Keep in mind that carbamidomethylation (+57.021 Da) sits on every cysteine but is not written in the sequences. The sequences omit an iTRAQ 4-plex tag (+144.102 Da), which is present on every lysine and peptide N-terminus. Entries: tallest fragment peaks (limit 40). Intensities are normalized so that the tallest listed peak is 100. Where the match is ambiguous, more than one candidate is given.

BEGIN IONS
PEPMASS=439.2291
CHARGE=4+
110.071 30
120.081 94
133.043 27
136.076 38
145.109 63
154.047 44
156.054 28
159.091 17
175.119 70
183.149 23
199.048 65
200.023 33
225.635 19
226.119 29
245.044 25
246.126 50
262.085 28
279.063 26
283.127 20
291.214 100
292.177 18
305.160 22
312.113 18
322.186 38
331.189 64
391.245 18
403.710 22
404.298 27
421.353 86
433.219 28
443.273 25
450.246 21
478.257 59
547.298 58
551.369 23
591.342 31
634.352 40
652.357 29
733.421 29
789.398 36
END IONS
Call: WFLTCINQPQFR
Estimated confidence: firm
Other candidates: none
PTMs: only the fixed ones; Calculated monoisotopic mass: 1752.8892 Da; Intensity explained: 41%; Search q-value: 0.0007; Source protein: Elongation factor 1-gamma (Eef1g, Q9D8N0); Neutral mass: 1752.887 Da; Residues the ladder does not order: T4-I6, N7-Q8
Peak labels: 175.119 y(1), 322.186 y(2), 450.246 y(3), 547.298 y(4), 789.398 y(6), 331.189 b(1), 478.257 b(2), 591.342 b(3), 305.160 y(2)-NH3, 433.219 y(3)-NH3, 120.081 immonium F, 133.043 immonium C(cam), 159.091 immonium W, 145.109 tag ion

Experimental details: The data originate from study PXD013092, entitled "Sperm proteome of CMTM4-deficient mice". Sampled organism(s): Mus musculus. Conditions of this sample: material: sperm; itraq mix: Cmtm4 knockout and wild type. Digestion of the proteins employed trypsin. Instrument | Q Exactive.